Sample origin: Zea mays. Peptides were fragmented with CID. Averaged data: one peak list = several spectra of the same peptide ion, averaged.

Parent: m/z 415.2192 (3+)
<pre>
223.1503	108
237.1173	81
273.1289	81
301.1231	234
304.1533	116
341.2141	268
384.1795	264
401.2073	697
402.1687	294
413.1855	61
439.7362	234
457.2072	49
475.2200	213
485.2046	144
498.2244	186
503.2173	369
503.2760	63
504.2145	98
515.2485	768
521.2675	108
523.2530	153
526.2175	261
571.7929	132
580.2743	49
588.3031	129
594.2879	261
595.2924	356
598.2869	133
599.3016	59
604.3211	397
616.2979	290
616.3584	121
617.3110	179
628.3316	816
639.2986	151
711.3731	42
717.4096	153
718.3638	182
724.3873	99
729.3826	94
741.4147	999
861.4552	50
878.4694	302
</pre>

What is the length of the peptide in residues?
It has 10 residues.

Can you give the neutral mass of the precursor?
1242.636 Da, from (m/z − 1.00728) × 3.

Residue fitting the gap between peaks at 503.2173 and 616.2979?
With a residue mass of 113.0841, leucine or isoleucine (L/I) matches the gap of 113.0806.

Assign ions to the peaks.
273.1289 → YH-CO internal
301.1231 → YH internal
304.1533 → y2
341.2141 → LIN internal
384.1795 → y3-NH3
401.2073 → y3
402.1687 → TYH internal
439.7362 → y7²⁺
475.2200 → a4
485.2046 → b4-H2O
498.2244 → y4-NH3
503.2173 → b4
504.2145 → b4 13C
515.2485 → y4
521.2675 → y8²⁺
571.7929 → y9²⁺
588.3031 → a5
598.2869 → b5-H2O
616.2979 → b5
617.3110 → b5 13C
628.3316 → y5
711.3731 → b6-H2O
724.3873 → y6-NH3
729.3826 → b6
741.4147 → y6
878.4694 → y7

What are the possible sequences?
* TTYHLINPER	0.99

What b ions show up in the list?
b4, b5 and b6.